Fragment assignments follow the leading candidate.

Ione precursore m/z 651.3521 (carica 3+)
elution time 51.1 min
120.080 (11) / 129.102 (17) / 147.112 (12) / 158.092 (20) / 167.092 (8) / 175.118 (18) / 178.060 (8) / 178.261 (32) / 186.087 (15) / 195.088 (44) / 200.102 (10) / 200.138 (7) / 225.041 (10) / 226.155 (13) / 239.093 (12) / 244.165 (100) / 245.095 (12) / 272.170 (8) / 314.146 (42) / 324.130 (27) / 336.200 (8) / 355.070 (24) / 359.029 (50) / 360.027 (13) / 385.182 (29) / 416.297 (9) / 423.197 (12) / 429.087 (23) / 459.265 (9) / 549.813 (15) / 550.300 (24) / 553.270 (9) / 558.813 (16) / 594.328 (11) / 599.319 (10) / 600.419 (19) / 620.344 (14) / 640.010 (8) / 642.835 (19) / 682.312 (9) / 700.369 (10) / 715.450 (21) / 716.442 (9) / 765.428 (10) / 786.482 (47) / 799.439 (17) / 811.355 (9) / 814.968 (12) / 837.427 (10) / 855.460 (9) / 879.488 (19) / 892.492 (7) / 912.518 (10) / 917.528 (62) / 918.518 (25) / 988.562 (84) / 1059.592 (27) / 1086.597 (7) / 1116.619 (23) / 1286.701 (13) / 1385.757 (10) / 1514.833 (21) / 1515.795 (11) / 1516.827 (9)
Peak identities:
mz,ion
147.112,y1 +K
244.165,y2 +P
765.428,y14++
814.968,y15++ +V
879.488,y16++ +E
195.088,b2 +GH
324.130,b3 +E
423.197,b4 +V
892.492,b8
129.102,y1-H2O
226.155,y2-H2O
167.092,a2
120.080,imm(F)
Putative IDs:
  GHEVTVLRPSASIFVDPK | 90%
PTMs: none
Chemical formula: C88H142N24O26
Calculated monoisotopic mass: 1951.0527 Da
Intensity explained: 24%
Cleavages seen: 6 of 17
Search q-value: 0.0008
Protein match: UDP-glucuronosyltransferase (Ugt2b35, Q8BJL9)
Protein positions: 50-67
Species: Mus musculus
Measured neutral mass: 1951.034 Da
Likely also present: NAQAMADALLKR/2 at m/z 651.35, with y1 175.118, b2 186.087, b3 314.146, b4 385.182, y3 416.297, y5 600.419, y7 786.482, y9 988.562, y10 1116.619

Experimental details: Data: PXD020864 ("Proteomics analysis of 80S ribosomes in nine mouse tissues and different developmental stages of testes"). The sample was prepared from Mus musculus. Sample conditions: material: liver; time: adult; extract: 80S ribosome (monosome) proteins. The enzyme used for digestion was trypsin. These are HCD spectra acquired on Orbitrap Fusion Lumos.